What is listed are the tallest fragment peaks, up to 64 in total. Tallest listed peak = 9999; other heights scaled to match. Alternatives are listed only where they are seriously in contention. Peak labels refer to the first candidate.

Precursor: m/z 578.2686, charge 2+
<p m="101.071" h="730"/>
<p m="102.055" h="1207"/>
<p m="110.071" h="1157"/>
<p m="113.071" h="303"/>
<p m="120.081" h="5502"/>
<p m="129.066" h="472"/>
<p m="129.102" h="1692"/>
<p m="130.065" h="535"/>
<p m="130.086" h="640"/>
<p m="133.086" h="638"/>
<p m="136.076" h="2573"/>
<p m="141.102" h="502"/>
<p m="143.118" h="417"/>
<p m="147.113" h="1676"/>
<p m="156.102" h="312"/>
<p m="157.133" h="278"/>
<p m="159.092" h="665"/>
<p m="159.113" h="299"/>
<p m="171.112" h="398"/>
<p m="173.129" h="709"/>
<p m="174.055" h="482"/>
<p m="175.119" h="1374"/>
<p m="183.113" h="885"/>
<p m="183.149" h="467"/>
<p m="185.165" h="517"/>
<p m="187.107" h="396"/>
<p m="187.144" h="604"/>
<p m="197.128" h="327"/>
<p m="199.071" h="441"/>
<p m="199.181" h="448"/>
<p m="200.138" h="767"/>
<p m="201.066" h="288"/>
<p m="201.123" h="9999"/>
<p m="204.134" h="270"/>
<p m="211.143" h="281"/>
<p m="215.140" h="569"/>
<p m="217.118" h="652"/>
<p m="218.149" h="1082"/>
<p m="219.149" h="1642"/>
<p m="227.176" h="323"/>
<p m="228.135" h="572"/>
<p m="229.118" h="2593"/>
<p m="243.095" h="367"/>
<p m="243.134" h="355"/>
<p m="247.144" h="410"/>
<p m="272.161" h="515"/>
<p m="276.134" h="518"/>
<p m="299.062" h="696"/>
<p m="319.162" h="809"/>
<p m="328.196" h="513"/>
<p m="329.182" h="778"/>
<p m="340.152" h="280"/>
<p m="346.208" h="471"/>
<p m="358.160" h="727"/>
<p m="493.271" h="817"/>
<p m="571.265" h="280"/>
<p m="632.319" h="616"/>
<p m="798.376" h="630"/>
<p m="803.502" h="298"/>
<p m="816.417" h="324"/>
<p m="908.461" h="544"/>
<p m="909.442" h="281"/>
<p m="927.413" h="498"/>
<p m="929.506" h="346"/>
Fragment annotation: 147.113 y1; 218.149 y2; 346.208 y3; 493.271 y4; 247.144 y4 2+; 798.376 y6; 927.413 y7; 229.118 b2; 358.160 b3; 129.102 y1-H2O; 130.086 y1-NH3; 200.138 y2-H2O; 328.196 y3-H2O; 329.182 y3-NH3; 340.152 b3-H2O; 201.123 a2; 215.140 int(LE-CO); 243.134 int(LE); 276.134 int(FQ); 101.071 immonium Q; 102.055 immonium E; 120.081 immonium F; 159.092 immonium W
Likeliest peptide: DLESW[+31.9898]FQAK, 0.85; something unlisted, 0.15
Chemical formula: C52H74N12O18
Calculated monoisotopic mass: 1154.5244 Da
Precursor mass error: -1.5 ppm
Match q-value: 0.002
Measured neutral mass: 1154.523 Da
Residues the ladder does not order: D1-L2, S4-W5

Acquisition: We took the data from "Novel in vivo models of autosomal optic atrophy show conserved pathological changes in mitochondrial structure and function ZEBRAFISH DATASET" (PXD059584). The specimen is from Danio rerio. Recorded for this sample: material: larval heads. Peptides were produced with trypsin as the protease. Source instrument: Q Exactive. Fragment m/z values are singly charged equivalents where a charge could be assigned, and as recorded otherwise.